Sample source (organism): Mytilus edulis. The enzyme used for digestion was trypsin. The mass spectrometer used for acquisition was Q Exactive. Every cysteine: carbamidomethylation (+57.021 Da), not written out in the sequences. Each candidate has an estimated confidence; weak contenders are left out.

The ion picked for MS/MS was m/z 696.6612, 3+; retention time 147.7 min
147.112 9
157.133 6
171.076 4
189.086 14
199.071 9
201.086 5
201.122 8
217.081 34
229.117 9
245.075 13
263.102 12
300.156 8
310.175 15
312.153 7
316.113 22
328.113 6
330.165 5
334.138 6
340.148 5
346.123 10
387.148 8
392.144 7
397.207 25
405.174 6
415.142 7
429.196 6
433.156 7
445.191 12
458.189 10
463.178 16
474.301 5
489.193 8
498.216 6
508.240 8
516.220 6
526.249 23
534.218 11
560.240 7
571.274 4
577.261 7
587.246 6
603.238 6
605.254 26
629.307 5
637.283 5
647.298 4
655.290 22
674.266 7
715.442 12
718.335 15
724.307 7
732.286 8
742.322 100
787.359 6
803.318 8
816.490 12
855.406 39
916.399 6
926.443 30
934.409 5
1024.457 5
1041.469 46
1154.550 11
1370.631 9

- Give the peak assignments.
  y1 +K at 147.112, y2 +Y at 310.175, y3 +S at 397.207, y4 +E at 526.249, y5 +E at 655.290, y6 +S at 742.322, y7 +L at 855.406, y8 +A at 926.443, y9 +D at 1041.469, y10 +L at 1154.550, y12 +SE at 1370.631, b4 at 405.174, b5 +E at 534.218, b6 +A at 605.254, b7 +I at 718.335, b9 +SE at 934.409, y4-H2O at 508.240, y5-H2O at 637.283, y6-H2O at 724.307, b6-H2O at 587.246, b8-H2O at 787.359, b9-H2O at 916.399, a6 at 577.261, int SE-CO at 189.086, int SE-H2O at 199.071, int EA at 201.086, int IS at 201.122, int SE at 217.081, int LD at 229.117, int DE at 245.075, int FD at 263.102, int LDA at 300.156, int ISE-H2O at 312.153, int DEA at 316.113, int SEE-H2O at 328.113, int ISE at 330.165, int AFD at 334.138, int SEE at 346.123, int FDE at 392.144, int DEAI at 429.196, int SEES at 433.156, int SELD at 445.191, int AFDE at 463.178

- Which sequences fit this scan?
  {"AAFDEAISELDALSEESYK": "99%"}